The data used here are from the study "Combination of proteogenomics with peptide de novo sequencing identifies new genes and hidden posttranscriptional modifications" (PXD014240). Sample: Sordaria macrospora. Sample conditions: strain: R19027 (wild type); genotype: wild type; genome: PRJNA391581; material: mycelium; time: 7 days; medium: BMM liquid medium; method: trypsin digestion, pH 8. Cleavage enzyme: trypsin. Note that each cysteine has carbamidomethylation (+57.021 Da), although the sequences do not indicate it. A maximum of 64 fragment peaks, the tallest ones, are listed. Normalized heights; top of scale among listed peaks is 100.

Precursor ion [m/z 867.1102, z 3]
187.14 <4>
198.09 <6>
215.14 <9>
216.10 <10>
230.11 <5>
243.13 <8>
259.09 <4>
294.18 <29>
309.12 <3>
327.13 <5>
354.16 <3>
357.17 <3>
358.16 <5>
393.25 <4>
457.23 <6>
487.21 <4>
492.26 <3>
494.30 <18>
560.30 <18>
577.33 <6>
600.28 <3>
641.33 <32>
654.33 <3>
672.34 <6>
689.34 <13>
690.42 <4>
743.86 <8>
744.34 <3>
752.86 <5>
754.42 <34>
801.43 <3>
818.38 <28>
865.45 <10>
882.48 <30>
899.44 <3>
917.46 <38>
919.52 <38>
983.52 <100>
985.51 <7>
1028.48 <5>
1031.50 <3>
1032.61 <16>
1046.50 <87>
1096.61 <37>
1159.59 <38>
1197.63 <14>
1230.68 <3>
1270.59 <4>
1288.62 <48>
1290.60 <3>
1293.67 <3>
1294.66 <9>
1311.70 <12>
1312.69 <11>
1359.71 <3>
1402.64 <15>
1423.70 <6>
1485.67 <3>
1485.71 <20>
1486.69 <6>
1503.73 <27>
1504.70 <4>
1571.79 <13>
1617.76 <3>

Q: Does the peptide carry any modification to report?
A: Yes, it carries oxidation on M19.

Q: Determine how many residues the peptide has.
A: It has 23 residues.

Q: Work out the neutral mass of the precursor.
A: First m/z − 1.00728, then × 3: 2598.309 Da.

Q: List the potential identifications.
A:
  KSSTGVEEVELENTLTQIM(+15.99)TVFK (high)

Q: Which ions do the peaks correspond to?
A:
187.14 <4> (?)
198.09 <6> (int(NT-H2O))
215.14 <9> (int(TL))
216.10 <10> (int(NT))
230.11 <5> (int(TQ))
243.13 <8> (int(EL))
259.09 <4> (int(EE))
294.18 <29> (y2)
309.12 <3> (?)
327.13 <5> (?)
354.16 <3> (?)
357.17 <3> (int(LEN))
358.16 <5> (int(VEE))
393.25 <4> (y3)
457.23 <6> (int(VEEV))
487.21 <4> (?)
492.26 <3> (y8^2+)
494.30 <18> (y4)
560.30 <18> (b6)
577.33 <6> (y5-CH4SO)
600.28 <3> (?)
641.33 <32> (y5)
654.33 <3> (?)
672.34 <6> (?)
689.34 <13> (b7)
690.42 <4> (y6-CH4SO)
743.86 <8> (b14-NH3^2+)
744.34 <3> (?)
752.86 <5> (?)
754.42 <34> (y6)
801.43 <3> (?)
818.38 <28> (b8)
865.45 <10> (y7-NH3)
882.48 <30> (y7)
899.44 <3> (b9-H2O)
917.46 <38> (b9)
919.52 <38> (y8-CH4SO)
983.52 <100> (y8)
985.51 <7> (?)
1028.48 <5> (b10-H2O)
1031.50 <3> (?)
1032.61 <16> (y9-CH4SO)
1046.50 <87> (b10)
1096.61 <37> (y9)
1159.59 <38> (b11)
1197.63 <14> (y10)
1230.68 <3> (?)
1270.59 <4> (b12-H2O)
1288.62 <48> (b12)
1290.60 <3> (?)
1293.67 <3> (y11-H2O)
1294.66 <9> (y11-NH3)
1311.70 <12> (y11)
1312.69 <11> (?)
1359.71 <3> (?)
1402.64 <15> (?)
1423.70 <6> (y12-NH3)
1485.67 <3> (?)
1485.71 <20> (b14-H2O)
1486.69 <6> (b14-NH3)
1503.73 <27> (b14)
1504.70 <4> (?)
1571.79 <13> (?)
1617.76 <3> (?)

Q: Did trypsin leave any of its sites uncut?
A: Missed sites: 1, after K1.